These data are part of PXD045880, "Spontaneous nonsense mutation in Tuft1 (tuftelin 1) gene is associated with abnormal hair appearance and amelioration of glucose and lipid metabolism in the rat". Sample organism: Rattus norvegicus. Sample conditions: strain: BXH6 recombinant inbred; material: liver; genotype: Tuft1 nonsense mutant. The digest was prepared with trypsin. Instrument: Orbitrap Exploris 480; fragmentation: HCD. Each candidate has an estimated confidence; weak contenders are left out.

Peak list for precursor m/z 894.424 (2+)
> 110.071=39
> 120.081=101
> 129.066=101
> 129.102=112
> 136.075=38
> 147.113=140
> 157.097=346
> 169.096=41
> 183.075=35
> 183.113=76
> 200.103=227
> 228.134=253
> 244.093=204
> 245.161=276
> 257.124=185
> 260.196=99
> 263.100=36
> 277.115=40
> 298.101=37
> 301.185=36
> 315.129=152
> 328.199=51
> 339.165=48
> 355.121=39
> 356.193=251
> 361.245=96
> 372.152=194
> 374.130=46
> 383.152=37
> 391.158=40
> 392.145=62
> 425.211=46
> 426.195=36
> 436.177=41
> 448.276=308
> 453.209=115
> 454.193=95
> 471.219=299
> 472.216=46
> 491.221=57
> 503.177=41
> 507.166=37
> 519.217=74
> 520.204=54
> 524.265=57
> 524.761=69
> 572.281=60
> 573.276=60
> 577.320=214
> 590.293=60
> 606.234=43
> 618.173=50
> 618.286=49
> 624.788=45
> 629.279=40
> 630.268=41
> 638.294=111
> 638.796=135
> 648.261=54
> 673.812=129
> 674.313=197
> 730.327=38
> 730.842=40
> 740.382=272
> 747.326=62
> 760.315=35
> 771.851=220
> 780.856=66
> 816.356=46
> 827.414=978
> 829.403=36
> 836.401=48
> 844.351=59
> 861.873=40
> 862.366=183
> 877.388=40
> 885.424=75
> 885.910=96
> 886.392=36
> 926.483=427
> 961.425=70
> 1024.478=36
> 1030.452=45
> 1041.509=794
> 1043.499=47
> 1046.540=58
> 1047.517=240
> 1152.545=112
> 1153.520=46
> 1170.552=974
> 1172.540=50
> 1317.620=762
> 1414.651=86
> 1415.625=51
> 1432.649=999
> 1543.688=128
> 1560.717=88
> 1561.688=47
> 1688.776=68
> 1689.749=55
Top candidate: VGAQDFEDVSYESTLK (firm)
Theoretical neutral mass: 1786.8261 Da
Share of listed intensity explained: 75%
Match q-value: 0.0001
Protein match: Thimet oligopeptidase (Thop1, P24155)
Precursor neutral mass: 1786.833 Da
Order not shown by the fragments: none
Marked peaks:
- 147.113: y1+ +K
- 260.196: y2+ +L
- 361.245: y3+ +T
- 448.276: y4+ +S
- 577.320: y5+ +E
- 740.382: y6+ +Y
- 827.414: y7+ +S
- 926.483: y8+ +V
- 1041.509: y9+ +D
- 1170.552: y10+ +E
- 1317.620: y11+ +F
- 1432.649: y12+ +D
- 1560.717: y13+ +Q
- 780.856: y13++
- 1688.776: y15+ +GA
- 157.097: b2+ +VG
- 228.134: b3+ +A
- 356.193: b4+ +Q
- 471.219: b5+ +D
- 618.286: b6+ +F
- 747.326: b7+ +E
- 961.425: b9+ +DV
- 1024.478: y9-NH3+
- 1152.545: y10-H2O+
- 1153.520: y10-NH3+
- 1415.625: y12-NH3+
- 1543.688: y13-NH3+
- 771.851: y13-H2O++
- 339.165: b4-NH3+
- 453.209: b5-H2O+
- 454.193: b5-NH3+
- 844.351: b8-H2O+
- 1030.452: b10-H2O+
- 129.102: a2+
- 328.199: a4+
- 590.293: a6+
- 885.910: precursor-NH3++
- 129.066: internal GA
- 200.103: internal AQ
- 244.093: internal QD
- 257.124: internal GAQ
- 263.100: internal DF
- 315.129: internal AQD
- 372.152: internal GAQD
- 391.158: internal QDF
- 392.145: internal DFE
- 520.204: internal QDFE
- 120.081: immonium F
- 136.075: immonium Y